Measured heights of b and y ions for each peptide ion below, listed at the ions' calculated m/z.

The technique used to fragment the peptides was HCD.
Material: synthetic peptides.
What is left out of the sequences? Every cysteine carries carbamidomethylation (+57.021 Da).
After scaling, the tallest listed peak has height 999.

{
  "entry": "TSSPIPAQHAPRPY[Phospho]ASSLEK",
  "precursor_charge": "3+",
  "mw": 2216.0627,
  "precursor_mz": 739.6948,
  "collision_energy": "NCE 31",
  "mz": [147.113, 189.087, 276.155, 373.172, 614.292, 649.811, 718.340, 782.369, 866.414, 922.956, 971.483, 974.423, 1014.999, 1035.986, 1058.515, 1227.577],
  "abundance": [40, 40, 10, 10, 40, 30, 10, 10, 999, 70, 200, 20, 50, 10, 10, 10],
  "annotation": ["y1", "b2", "y2", "b4", "y10++", "y11++", "y12++", "y13++", "y15++", "y16++", "y17++", "y8", "y18++", "b19++", "y19++", "y10"]
}

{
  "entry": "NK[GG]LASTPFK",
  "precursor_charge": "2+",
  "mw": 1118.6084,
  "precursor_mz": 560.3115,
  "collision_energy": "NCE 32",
  "mz": [147.113, 294.181, 357.188, 391.234, 470.272, 492.282, 503.290, 541.309, 579.314, 650.351, 729.389, 763.435, 1005.573],
  "abundance": [100, 50, 320, 410, 150, 80, 190, 50, 180, 649, 80, 999, 50],
  "annotation": ["y1", "y2", "b2", "y3", "b3", "y4", "y8++", "b4", "y5", "y6", "b6", "y7", "y8"]
}

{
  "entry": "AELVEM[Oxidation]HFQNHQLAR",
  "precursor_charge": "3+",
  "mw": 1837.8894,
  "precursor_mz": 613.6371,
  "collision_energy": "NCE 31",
  "mz": [175.119, 201.087, 246.156, 312.682, 314.171, 359.240, 369.704, 413.239, 487.299, 507.267, 575.797, 624.358, 649.315, 713.836, 738.401, 763.370, 819.912, 866.459, 884.433, 1013.528, 1150.586],
  "abundance": [160, 999, 120, 40, 420, 170, 40, 40, 230, 150, 420, 170, 230, 470, 220, 500, 370, 310, 40, 330, 120],
  "annotation": ["y1", "b2", "y2", "y5++", "b3", "y3", "y6++", "b4", "y4", "y8++", "y9++", "y5", "y10++", "y11++", "y6", "y12++", "y13++", "y7", "y14++", "y8", "y9"]
}

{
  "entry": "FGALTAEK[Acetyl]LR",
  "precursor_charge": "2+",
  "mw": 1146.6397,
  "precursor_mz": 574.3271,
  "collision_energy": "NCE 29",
  "mz": [175.119, 205.097, 276.134, 288.203, 380.222, 389.218, 436.764, 458.309, 490.266, 587.351, 658.388, 759.436, 872.520, 943.557, 1000.579],
  "abundance": [60, 340, 609, 40, 40, 40, 20, 90, 30, 220, 500, 999, 280, 100, 140],
  "annotation": ["y1", "b2", "b3", "y2", "y6++", "b4", "y7++", "y3", "b5", "y4", "y5", "y6", "y7", "y8", "y9"]
}

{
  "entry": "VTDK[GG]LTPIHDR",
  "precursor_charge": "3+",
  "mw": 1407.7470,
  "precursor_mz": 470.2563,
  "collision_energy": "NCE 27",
  "mz": [175.119, 201.123, 214.106, 290.146, 316.150, 319.174, 369.698, 386.714, 426.240, 427.205, 435.240, 540.289, 547.309, 558.288, 604.823, 617.825, 637.342, 655.347, 671.372, 738.389, 772.420, 851.473, 982.557],
  "abundance": [90, 200, 60, 60, 20, 490, 110, 40, 70, 370, 30, 110, 200, 40, 460, 20, 999, 779, 100, 290, 110, 180, 10],
  "annotation": ["y1", "b2", "y3++", "y2", "b3", "y5++", "y6++", "b6++", "y7++", "y3", "b7++", "y4", "y8++", "b4", "y9++", "b10++", "y5", "y10++", "b5", "y6", "b6", "y7", "b8"]
}